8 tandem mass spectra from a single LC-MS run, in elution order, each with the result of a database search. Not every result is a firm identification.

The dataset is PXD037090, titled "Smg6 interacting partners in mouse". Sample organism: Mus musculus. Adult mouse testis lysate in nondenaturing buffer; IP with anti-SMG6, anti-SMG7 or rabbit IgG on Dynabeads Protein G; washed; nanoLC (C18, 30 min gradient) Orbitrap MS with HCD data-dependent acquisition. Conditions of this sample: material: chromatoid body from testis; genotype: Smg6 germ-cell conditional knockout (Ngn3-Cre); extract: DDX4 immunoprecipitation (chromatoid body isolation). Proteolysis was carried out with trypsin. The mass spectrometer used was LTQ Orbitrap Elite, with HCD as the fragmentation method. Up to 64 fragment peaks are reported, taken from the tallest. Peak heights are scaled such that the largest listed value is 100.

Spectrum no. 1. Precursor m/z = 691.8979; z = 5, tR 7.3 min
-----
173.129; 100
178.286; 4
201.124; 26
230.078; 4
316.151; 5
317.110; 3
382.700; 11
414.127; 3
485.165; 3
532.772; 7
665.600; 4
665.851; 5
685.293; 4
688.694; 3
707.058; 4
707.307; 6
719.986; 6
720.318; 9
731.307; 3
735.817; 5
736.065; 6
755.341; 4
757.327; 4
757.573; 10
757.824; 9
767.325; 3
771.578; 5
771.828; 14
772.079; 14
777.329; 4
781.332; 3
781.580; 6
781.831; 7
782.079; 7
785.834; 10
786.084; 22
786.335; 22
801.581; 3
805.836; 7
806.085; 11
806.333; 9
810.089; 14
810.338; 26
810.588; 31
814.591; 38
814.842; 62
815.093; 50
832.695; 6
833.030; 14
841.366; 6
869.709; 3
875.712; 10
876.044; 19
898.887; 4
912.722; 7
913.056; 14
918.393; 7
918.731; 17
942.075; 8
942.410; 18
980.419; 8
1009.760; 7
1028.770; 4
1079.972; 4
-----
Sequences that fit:
  SLNGGSDAQESNHPQHN[+0.9840]GDSNEDGKDSREASSK, probability 75%
  SLN[+0.9840]GGSDAQESNHPQHNGDSNEDGKDSREASSK, probability 15%
What each peak is under the best match:
-----
173.129; 100 a2
178.286; 4 ?
201.124; 26 b2
230.078; 4 ?
316.151; 5 ?
317.110; 3 internal DSN
382.700; 11 y7++
414.127; 3 ?
485.165; 3 ?
532.772; 7 y10++
665.600; 4 ?
665.851; 5 ?
685.293; 4 ?
688.694; 3 ?
707.058; 4 ?
707.307; 6 ?
719.986; 6 ?
720.318; 9 y20+++
731.307; 3 ?
735.817; 5 ?
736.065; 6 ?
755.341; 4 y14++
757.327; 4 ?
757.573; 10 ?
757.824; 9 ?
767.325; 3 ?
771.578; 5 ?
771.828; 14 ?
772.079; 14 ?
777.329; 4 ?
781.332; 3 ?
781.580; 6 ?
781.831; 7 ?
782.079; 7 ?
785.834; 10 ?
786.084; 22 ?
786.335; 22 ?
801.581; 3 ?
805.836; 7 ?
806.085; 11 ?
806.333; 9 ?
810.089; 14 ?
810.338; 26 ?
810.588; 31 ?
814.591; 38 ?
814.842; 62 ?
815.093; 50 ?
832.695; 6 ?
833.030; 14 y23+++
841.366; 6 y16++
869.709; 3 ?
875.712; 10 ?
876.044; 19 y24+++
898.887; 4 y17++
912.722; 7 ?
913.056; 14 ?
918.393; 7 ?
918.731; 17 y25+++
942.075; 8 ?
942.410; 18 y26+++
980.419; 8 ?
1009.760; 7 y28+++
1028.770; 4 y29+++
1079.972; 4 y20++
-----

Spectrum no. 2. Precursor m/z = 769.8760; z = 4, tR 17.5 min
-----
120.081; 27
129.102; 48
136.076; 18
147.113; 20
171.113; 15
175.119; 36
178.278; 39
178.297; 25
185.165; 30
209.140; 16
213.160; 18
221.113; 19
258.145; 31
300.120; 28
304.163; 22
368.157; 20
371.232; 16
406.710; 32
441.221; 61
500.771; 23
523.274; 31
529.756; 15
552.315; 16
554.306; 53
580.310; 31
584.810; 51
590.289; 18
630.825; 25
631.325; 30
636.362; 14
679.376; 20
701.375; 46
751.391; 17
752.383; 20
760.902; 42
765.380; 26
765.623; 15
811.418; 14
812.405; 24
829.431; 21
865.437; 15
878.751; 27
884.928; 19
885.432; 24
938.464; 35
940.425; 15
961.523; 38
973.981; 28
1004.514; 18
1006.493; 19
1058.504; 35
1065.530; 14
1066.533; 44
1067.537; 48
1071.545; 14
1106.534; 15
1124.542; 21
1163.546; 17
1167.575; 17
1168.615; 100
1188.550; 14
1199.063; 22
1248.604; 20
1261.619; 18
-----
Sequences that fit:
  VLTEHVADAELEPRGEEAAGGDQFIHER with an M+1 precursor, probability 99%
What each peak is:
-----
120.081; 27 imm F
129.102; 48 ?
136.076; 18 ?
147.113; 20 ?
171.113; 15 internal VA
175.119; 36 y1
178.278; 39 ?
178.297; 25 ?
185.165; 30 a2
209.140; 16 ?
213.160; 18 b2
221.113; 19 y3++
258.145; 31 ?
300.120; 28 ?
304.163; 22 y2
368.157; 20 internal TEH
371.232; 16 ?
406.710; 32 y6-NH3++
441.221; 61 y3
500.771; 23 ?
523.274; 31 ?
529.756; 15 y9++
552.315; 16 a5
554.306; 53 y4
580.310; 31 b5
584.810; 51 ?
590.289; 18 y16+++
630.825; 25 ?
631.325; 30 ?
636.362; 14 ?
679.376; 20 b6
701.375; 46 y5
751.391; 17 ?
752.383; 20 ?
760.902; 42 ?
765.380; 26 parent-NH3++++
765.623; 15 ?
811.418; 14 y6-H2O
812.405; 24 y6-NH3
829.431; 21 y6
865.437; 15 b8
878.751; 27 ?
884.928; 19 y16++
885.432; 24 y16++ isotope
938.464; 35 b17++
940.425; 15 y17-H2O++
961.523; 38 ?
973.981; 28 b18++
1004.514; 18 ?
1006.493; 19 ?
1058.504; 35 y9
1065.530; 14 b10
1066.533; 44 b21++
1067.537; 48 ?
1071.545; 14 ?
1106.534; 15 ?
1124.542; 21 ?
1163.546; 17 y21++
1167.575; 17 ?
1168.615; 100 ?
1188.550; 14 ?
1199.063; 22 y22++
1248.604; 20 y23++
1261.619; 18 ?
-----

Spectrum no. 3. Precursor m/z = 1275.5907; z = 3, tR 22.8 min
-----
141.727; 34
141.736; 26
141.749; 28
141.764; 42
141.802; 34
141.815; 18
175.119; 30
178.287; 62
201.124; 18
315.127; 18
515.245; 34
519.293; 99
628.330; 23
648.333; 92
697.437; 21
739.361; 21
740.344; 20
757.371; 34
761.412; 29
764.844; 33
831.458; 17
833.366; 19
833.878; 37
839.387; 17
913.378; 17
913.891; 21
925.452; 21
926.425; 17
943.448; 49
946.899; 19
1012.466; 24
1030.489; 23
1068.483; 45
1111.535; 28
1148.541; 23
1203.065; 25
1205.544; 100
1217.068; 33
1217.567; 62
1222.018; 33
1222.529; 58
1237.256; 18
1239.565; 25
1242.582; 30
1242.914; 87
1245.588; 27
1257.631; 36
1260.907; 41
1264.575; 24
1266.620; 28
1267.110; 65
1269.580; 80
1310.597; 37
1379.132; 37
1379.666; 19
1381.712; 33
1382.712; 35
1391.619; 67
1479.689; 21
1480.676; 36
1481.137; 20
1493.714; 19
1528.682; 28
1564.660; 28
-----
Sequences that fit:
  SLVLQRPQTWGDC[+57.0215]VTWAC[+57.0215]HHWHTQYC[+57.0215]NNIR with an M+1 precursor, probability 80%
  SLVLQRPQ[+0.9840]TWGDC[+57.0215]VTWAC[+57.0215]HHWHTQYC[+57.0215]NNIR, probability 10%
What each peak is under the best match:
-----
141.727; 34 ?
141.736; 26 ?
141.749; 28 ?
141.764; 42 ?
141.802; 34 ?
141.815; 18 ?
175.119; 30 y1
178.287; 62 ?
201.124; 18 b2
315.127; 18 ?
515.245; 34 ?
519.293; 99 ?
628.330; 23 ?
648.333; 92 ?
697.437; 21 b6
739.361; 21 ?
740.344; 20 ?
757.371; 34 ?
761.412; 29 ?
764.844; 33 y11++
831.458; 17 ?
833.366; 19 y12++
833.878; 37 ?
839.387; 17 y6
913.378; 17 y13++
913.891; 21 ?
925.452; 21 ?
926.425; 17 ?
943.448; 49 ?
946.899; 19 ?
1012.466; 24 ?
1030.489; 23 ?
1068.483; 45 y8
1111.535; 28 ?
1148.541; 23 b19++
1203.065; 25 ?
1205.544; 100 y9
1217.068; 33 b20++
1217.567; 62 b20++ isotope
1222.018; 33 y18++
1222.529; 58 y18++ isotope
1237.256; 18 ?
1239.565; 25 ?
1242.582; 30 ?
1242.914; 87 ?
1245.588; 27 ?
1257.631; 36 ?
1260.907; 41 ?
1264.575; 24 ?
1266.620; 28 ?
1267.110; 65 ?
1269.580; 80 parent-NH3+++
1310.597; 37 ?
1379.132; 37 ?
1379.666; 19 ?
1381.712; 33 b12
1382.712; 35 b12 isotope
1391.619; 67 y10
1479.689; 21 ?
1480.676; 36 ?
1481.137; 20 ?
1493.714; 19 ?
1528.682; 28 y11
1564.660; 28 ?
-----

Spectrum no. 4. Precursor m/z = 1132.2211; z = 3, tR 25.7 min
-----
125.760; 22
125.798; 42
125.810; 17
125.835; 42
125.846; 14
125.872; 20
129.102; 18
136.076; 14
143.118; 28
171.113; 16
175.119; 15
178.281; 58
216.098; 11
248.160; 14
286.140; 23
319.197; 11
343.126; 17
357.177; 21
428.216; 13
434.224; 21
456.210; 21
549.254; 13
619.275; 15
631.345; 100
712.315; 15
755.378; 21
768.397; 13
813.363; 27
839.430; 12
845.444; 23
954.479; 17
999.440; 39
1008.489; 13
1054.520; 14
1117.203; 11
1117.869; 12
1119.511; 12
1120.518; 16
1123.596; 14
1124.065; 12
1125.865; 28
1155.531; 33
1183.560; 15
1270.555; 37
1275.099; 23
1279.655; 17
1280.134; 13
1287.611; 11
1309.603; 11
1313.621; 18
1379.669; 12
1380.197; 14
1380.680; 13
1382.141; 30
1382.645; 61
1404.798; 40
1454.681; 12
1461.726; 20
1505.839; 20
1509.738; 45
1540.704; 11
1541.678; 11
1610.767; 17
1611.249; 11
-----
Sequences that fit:
  QSSGLYSLSSVVSVTSSSQ[+0.9840]PVTC[+57.0215]NVAHPATNTK, probability 70%
What each peak is:
-----
125.760; 22 ?
125.798; 42 ?
125.810; 17 ?
125.835; 42 ?
125.846; 14 ?
125.872; 20 ?
129.102; 18 y1-H2O
136.076; 14 imm Y
143.118; 28 ?
171.113; 16 ?
175.119; 15 ?
178.281; 58 ?
216.098; 11 b2
248.160; 14 y2
286.140; 23 ?
319.197; 11 ?
343.126; 17 b4-NH3
357.177; 21 ?
428.216; 13 ?
434.224; 21 ?
456.210; 21 b5-NH3
549.254; 13 ?
619.275; 15 b6-NH3
631.345; 100 y6
712.315; 15 ?
755.378; 21 y14++
768.397; 13 y7
813.363; 27 ?
839.430; 12 y8
845.444; 23 ?
954.479; 17 ?
999.440; 39 ?
1008.489; 13 ?
1054.520; 14 ?
1117.203; 11 ?
1117.869; 12 ?
1119.511; 12 ?
1120.518; 16 ?
1123.596; 14 ?
1124.065; 12 ?
1125.865; 28 ?
1155.531; 33 ?
1183.560; 15 ?
1270.555; 37 ?
1275.099; 23 ?
1279.655; 17 ?
1280.134; 13 y25++
1287.611; 11 ?
1309.603; 11 ?
1313.621; 18 y12
1379.669; 12 ?
1380.197; 14 y27++
1380.680; 13 ?
1382.141; 30 ?
1382.645; 61 b27++
1404.798; 40 ?
1454.681; 12 ?
1461.726; 20 y28++
1505.839; 20 ?
1509.738; 45 y14
1540.704; 11 ?
1541.678; 11 ?
1610.767; 17 ?
1611.249; 11 ?
-----

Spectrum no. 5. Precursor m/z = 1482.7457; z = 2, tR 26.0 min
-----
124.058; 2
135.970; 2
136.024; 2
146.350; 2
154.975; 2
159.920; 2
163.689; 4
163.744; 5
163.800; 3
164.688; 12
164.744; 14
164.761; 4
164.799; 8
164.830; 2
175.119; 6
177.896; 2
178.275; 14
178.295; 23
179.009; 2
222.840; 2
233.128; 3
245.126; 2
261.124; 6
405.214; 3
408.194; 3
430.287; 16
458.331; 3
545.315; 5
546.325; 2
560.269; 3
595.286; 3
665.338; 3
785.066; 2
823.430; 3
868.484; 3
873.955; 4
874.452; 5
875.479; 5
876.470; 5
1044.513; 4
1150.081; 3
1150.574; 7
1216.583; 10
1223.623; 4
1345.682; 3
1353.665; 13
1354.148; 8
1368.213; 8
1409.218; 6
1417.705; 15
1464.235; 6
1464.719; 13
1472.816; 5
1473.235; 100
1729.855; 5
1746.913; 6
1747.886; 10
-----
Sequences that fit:
  EKPYFPIPEDC[+57.0215]TFIQNVPLEDRVR with an M+2 precursor, probability 70%
  EKPYFPIPEDC[+57.0215]TFIQN[+0.9840]VPLEDRVR with an M+1 precursor, probability 10%
  EKPYFPIPEDC[+57.0215]TFIQ[+0.9840]NVPLEDRVR with an M+1 precursor, probability 10%
What each peak is under the best match:
-----
124.058; 2 ?
135.970; 2 ?
136.024; 2 ?
146.350; 2 ?
154.975; 2 ?
159.920; 2 ?
163.689; 4 ?
163.744; 5 ?
163.800; 3 ?
164.688; 12 ?
164.744; 14 ?
164.761; 4 ?
164.799; 8 ?
164.830; 2 ?
175.119; 6 y1
177.896; 2 ?
178.275; 14 ?
178.295; 23 ?
179.009; 2 ?
222.840; 2 ?
233.128; 3 ?
245.126; 2 ?
261.124; 6 ?
405.214; 3 ?
408.194; 3 internal PYF
430.287; 16 y3
458.331; 3 ?
545.315; 5 y4
546.325; 2 ?
560.269; 3 ?
595.286; 3 ?
665.338; 3 b5
785.066; 2 ?
823.430; 3 ?
868.484; 3 ?
873.955; 4 y14++
874.452; 5 y14++ isotope
875.479; 5 b7
876.470; 5 ?
1044.513; 4 y17++
1150.081; 3 ?
1150.574; 7 ?
1216.583; 10 b10
1223.623; 4 ?
1345.682; 3 ?
1353.665; 13 ?
1354.148; 8 ?
1368.213; 8 ?
1409.218; 6 ?
1417.705; 15 ?
1464.235; 6 ?
1464.719; 13 ?
1472.816; 5 ?
1473.235; 100 parent-NH3++
1729.855; 5 y14-NH3
1746.913; 6 y14
1747.886; 10 ?
-----

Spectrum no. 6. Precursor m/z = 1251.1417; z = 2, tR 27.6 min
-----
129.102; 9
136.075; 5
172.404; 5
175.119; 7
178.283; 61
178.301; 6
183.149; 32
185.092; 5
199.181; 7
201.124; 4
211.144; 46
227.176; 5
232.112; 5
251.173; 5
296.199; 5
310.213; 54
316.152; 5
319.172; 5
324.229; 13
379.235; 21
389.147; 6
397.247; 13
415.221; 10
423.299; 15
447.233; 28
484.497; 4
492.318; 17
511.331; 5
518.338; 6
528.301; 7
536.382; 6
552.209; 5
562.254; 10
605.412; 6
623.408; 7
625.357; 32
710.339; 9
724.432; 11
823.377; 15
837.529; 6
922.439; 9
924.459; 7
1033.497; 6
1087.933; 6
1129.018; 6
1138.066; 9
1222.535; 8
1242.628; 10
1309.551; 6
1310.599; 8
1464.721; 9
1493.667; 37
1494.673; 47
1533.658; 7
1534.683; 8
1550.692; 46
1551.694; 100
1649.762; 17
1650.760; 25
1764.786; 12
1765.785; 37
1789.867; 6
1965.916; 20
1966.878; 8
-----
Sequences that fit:
  LIPIVSIDVGPSSGNEVNFDQSGR with an M+1 precursor, probability 98%
What each peak is:
-----
129.102; 9 ?
136.075; 5 ?
172.404; 5 ?
175.119; 7 y1
178.283; 61 ?
178.301; 6 ?
183.149; 32 ?
185.092; 5 ?
199.181; 7 a2
201.124; 4 ?
211.144; 46 ?
227.176; 5 b2
232.112; 5 ?
251.173; 5 ?
296.199; 5 ?
310.213; 54 internal PIV
316.152; 5 internal SID
319.172; 5 y3
324.229; 13 b3
379.235; 21 ?
389.147; 6 ?
397.247; 13 internal PIVS
415.221; 10 internal VSID
423.299; 15 internal IPIV
447.233; 28 y4
484.497; 4 ?
492.318; 17 ?
511.331; 5 ?
518.338; 6 ?
528.301; 7 ?
536.382; 6 b5
552.209; 5 ?
562.254; 10 y5
605.412; 6 b6-H2O
623.408; 7 b6
625.357; 32 internal PIVSID
710.339; 9 ?
724.432; 11 ?
823.377; 15 y7
837.529; 6 ?
922.439; 9 y8
924.459; 7 ?
1033.497; 6 ?
1087.933; 6 ?
1129.018; 6 y22-NH3++
1138.066; 9 ?
1222.535; 8 y11
1242.628; 10 ?
1309.551; 6 ?
1310.599; 8 ?
1464.721; 9 ?
1493.667; 37 y14
1494.673; 47 y14 isotope
1533.658; 7 y15-NH3
1534.683; 8 ?
1550.692; 46 y15
1551.694; 100 y15 isotope
1649.762; 17 y16
1650.760; 25 y16 isotope
1764.786; 12 y17
1765.785; 37 y17 isotope
1789.867; 6 ?
1965.916; 20 ?
1966.878; 8 ?
-----

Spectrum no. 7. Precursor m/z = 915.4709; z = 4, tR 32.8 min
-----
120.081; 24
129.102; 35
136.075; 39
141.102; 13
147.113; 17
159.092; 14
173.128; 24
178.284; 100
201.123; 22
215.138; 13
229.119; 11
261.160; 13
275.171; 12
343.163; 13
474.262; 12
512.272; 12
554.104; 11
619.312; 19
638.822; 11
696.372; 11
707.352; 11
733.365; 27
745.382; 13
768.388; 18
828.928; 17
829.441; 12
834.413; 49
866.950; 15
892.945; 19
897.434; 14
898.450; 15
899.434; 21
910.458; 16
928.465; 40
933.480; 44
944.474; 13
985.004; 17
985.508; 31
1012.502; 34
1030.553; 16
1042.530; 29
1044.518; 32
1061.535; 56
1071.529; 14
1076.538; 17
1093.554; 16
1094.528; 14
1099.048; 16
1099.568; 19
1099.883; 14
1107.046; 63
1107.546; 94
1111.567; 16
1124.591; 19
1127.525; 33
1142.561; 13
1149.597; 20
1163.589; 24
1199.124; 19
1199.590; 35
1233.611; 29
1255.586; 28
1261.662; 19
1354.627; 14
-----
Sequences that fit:
  NSLKIDNLDVNRC[+57.0215]IEALDELASLQVTMQQAQK with an M+1 precursor, probability 90%
What each peak is:
-----
120.081; 24 ?
129.102; 35 y1-H2O
136.075; 39 ?
141.102; 13 ?
147.113; 17 y1
159.092; 14 ?
173.128; 24 ?
178.284; 100 ?
201.123; 22 ?
215.138; 13 ?
229.119; 11 y4-NH3++
261.160; 13 ?
275.171; 12 y2
343.163; 13 internal IDN
474.262; 12 y4
512.272; 12 ?
554.104; 11 ?
619.312; 19 b16+++
638.822; 11 ?
696.372; 11 ?
707.352; 11 ?
733.365; 27 y6
745.382; 13 ?
768.388; 18 b7-NH3
828.928; 17 ?
829.441; 12 ?
834.413; 49 y7
866.950; 15 ?
892.945; 19 b15++
897.434; 14 ?
898.450; 15 ?
899.434; 21 ?
910.458; 16 ?
928.465; 40 b16++
933.480; 44 y8
944.474; 13 ?
985.004; 17 b17++
985.508; 31 b17++ isotope
1012.502; 34 ?
1030.553; 16 ?
1042.530; 29 b18++
1044.518; 32 y9-NH3
1061.535; 56 y9
1071.529; 14 ?
1076.538; 17 ?
1093.554; 16 ?
1094.528; 14 ?
1099.048; 16 ?
1099.568; 19 ?
1099.883; 14 ?
1107.046; 63 b19++
1107.546; 94 b19++ isotope
1111.567; 16 ?
1124.591; 19 ?
1127.525; 33 ?
1142.561; 13 ?
1149.597; 20 ?
1163.589; 24 b20++
1199.124; 19 b21++
1199.590; 35 ?
1233.611; 29 b22-H2O++
1255.586; 28 ?
1261.662; 19 y11
1354.627; 14 ?
-----

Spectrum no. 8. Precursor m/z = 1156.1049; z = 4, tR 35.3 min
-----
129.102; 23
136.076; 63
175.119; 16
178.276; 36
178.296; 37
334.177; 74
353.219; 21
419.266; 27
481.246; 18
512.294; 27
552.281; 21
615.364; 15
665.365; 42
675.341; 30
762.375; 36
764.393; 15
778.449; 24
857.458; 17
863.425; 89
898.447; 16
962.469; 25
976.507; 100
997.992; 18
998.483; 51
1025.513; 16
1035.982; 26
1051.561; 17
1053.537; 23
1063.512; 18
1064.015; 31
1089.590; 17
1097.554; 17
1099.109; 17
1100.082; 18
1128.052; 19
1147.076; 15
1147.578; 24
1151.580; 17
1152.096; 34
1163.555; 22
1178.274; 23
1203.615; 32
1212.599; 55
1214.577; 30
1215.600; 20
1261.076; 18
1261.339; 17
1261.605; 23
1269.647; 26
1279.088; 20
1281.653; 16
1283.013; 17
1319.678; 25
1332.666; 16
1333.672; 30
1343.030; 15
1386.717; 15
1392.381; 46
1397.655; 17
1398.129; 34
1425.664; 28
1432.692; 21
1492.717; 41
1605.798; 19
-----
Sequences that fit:
  IGYIFALLFVNKNFGEEKIPQSHIQQIC[+57.0215]ENILTSGENLSR with an M+1 precursor, probability 90%
What each peak is:
-----
129.102; 23 ?
136.076; 63 imm Y
175.119; 16 y1
178.276; 36 ?
178.296; 37 ?
334.177; 74 b3
353.219; 21 ?
419.266; 27 ?
481.246; 18 internal GYIF
512.294; 27 ?
552.281; 21 ?
615.364; 15 ?
665.365; 42 b6
675.341; 30 y6
762.375; 36 y7
764.393; 15 ?
778.449; 24 b7
857.458; 17 ?
863.425; 89 y8
898.447; 16 ?
962.469; 25 ?
976.507; 100 y9
997.992; 18 ?
998.483; 51 ?
1025.513; 16 ?
1035.982; 26 ?
1051.561; 17 ?
1053.537; 23 ?
1063.512; 18 ?
1064.015; 31 ?
1089.590; 17 y10
1097.554; 17 ?
1099.109; 17 b19++
1100.082; 18 ?
1128.052; 19 ?
1147.076; 15 ?
1147.578; 24 ?
1151.580; 17 ?
1152.096; 34 ?
1163.555; 22 ?
1178.274; 23 ?
1203.615; 32 ?
1212.599; 55 y21++
1214.577; 30 ?
1215.600; 20 ?
1261.076; 18 ?
1261.339; 17 ?
1261.605; 23 ?
1269.647; 26 ?
1279.088; 20 ?
1281.653; 16 y33+++
1283.013; 17 ?
1319.678; 25 ?
1332.666; 16 y12
1333.672; 30 y12 isotope
1343.030; 15 y35+++
1386.717; 15 ?
1392.381; 46 ?
1397.655; 17 ?
1398.129; 34 ?
1425.664; 28 ?
1432.692; 21 ?
1492.717; 41 y13
1605.798; 19 y14
-----